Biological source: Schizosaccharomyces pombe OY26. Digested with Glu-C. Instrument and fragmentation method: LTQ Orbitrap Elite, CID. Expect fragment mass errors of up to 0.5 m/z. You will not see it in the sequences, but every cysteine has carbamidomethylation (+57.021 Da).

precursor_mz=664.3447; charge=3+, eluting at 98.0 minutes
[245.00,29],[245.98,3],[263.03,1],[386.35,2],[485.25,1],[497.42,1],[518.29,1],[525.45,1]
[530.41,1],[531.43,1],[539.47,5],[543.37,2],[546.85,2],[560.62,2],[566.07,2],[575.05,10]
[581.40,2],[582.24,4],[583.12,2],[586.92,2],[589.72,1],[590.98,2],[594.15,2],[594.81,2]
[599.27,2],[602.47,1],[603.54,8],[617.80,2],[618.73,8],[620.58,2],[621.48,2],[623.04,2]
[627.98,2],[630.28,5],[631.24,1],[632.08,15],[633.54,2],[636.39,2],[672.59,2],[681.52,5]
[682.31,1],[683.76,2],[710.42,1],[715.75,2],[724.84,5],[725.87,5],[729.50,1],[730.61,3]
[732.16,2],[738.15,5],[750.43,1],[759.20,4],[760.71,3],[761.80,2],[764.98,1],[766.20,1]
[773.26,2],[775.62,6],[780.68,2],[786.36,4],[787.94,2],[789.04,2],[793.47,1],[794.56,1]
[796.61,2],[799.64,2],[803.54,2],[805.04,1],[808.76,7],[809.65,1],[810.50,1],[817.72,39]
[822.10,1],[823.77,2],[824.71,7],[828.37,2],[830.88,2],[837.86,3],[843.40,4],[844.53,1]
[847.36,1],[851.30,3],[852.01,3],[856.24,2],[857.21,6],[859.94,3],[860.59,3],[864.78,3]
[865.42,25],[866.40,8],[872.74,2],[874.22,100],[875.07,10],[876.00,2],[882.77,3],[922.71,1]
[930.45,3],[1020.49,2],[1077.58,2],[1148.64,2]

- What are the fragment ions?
  245.00 = y2 +PE, 630.28 = y6, 786.36 = y8 +GV, 843.40 = y9 +G, 575.05 = b11^2, 603.54 = b12^2 +G, 632.08 = b13^2 +G, 681.52 = b14^2 +V, 724.84 = b15^2 +S, 817.72 = b17^2 +NA, 874.22 = b18^2 +L, 865.42 = b18-NH3^2 or b18-H2O^2, 631.24 = y6 13C, 844.53 = y9 13C

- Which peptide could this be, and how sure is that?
  NIIQSIHDVGAGGVSNALPE - secure

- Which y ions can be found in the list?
  y2, y6, y8 and y9.

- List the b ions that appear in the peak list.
  b11, b12, b13, b14, b15, b17 and b18.